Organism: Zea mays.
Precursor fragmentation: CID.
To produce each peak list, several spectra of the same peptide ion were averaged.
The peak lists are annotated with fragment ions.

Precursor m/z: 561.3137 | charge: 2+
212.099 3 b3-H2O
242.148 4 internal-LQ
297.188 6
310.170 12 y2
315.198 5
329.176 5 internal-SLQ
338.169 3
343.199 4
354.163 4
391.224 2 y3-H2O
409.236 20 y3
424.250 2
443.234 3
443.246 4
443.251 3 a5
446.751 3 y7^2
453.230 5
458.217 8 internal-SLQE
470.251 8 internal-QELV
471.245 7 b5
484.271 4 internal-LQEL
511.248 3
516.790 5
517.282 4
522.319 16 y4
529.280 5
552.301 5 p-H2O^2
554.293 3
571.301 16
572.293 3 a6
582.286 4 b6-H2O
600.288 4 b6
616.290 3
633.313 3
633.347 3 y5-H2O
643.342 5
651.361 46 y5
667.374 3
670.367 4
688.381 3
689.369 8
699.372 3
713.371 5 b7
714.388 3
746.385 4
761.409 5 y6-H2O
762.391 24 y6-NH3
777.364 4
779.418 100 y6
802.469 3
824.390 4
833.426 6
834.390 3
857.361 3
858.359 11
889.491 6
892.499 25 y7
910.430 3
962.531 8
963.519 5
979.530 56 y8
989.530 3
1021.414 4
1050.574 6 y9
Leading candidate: AASLQELVYK
Confidence: confident, 99%
Mods: none | Theoretical neutral mass: 1120.6128 Da | Order taken from the database: Y9-K10